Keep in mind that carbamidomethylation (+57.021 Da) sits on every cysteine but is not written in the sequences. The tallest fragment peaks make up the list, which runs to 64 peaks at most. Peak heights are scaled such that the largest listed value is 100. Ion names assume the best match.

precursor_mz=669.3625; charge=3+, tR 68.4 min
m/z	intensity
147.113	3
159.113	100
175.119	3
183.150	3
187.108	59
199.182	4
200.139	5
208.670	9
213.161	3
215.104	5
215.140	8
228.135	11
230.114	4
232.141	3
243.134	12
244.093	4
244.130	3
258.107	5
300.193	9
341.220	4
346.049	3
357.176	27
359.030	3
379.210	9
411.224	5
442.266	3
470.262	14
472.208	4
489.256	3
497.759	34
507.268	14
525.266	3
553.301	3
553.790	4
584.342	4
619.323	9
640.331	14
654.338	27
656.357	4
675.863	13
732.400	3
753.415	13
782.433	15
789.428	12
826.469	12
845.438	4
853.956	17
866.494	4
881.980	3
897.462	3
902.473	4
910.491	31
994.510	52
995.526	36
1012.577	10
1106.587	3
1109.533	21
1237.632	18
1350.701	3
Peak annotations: 175.119 (y1), 232.141 (y2), 379.210 (y3), 507.268 (y4), 654.338 (y5), 782.433 (y6), 897.462 (y7), 994.510 (y8), 497.759 (y8^2+), 1109.533 (y9), 1237.632 (y10), 619.323 (y10^2+), 675.863 (y11^2+), 732.400 (y12^2+), 789.428 (y13^2+), 853.956 (y14^2+), 910.491 (y15^2+), 187.108 (b2), 300.193 (b3), 656.357 (b6), 1012.577 (b9), 489.256 (y4-H2O), 845.438 (y14-NH3^2+), 411.224 (b4-H2O), 525.266 (b5-H2O), 159.113 (a2), 200.139 (internal NL-CO), 213.161 (internal VL), 215.140 (internal LE-CO), 228.135 (internal NL), 243.134 (internal LE), 244.093 (internal EN), 244.130 (internal KD), 341.220 (internal NLI), 357.176 (internal LEN), 470.262 (internal LENL)
First choice: SVLENLIKDPDKFQFGR (99%)
Chemical formula: C91H144N24O27
Precursor error: +1.2 ppm
Share of listed intensity explained: 79%
Bonds covered: 15 of 16
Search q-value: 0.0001
Stretches of unproven order: S1-V2

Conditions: Biological source: Homo sapiens. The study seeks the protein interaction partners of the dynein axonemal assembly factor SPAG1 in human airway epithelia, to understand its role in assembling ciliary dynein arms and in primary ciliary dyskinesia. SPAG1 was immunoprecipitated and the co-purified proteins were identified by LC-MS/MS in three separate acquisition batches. Protein cleavage by trypsin. The instrument was Q Exactive HF, and the fragmentation method was HCD.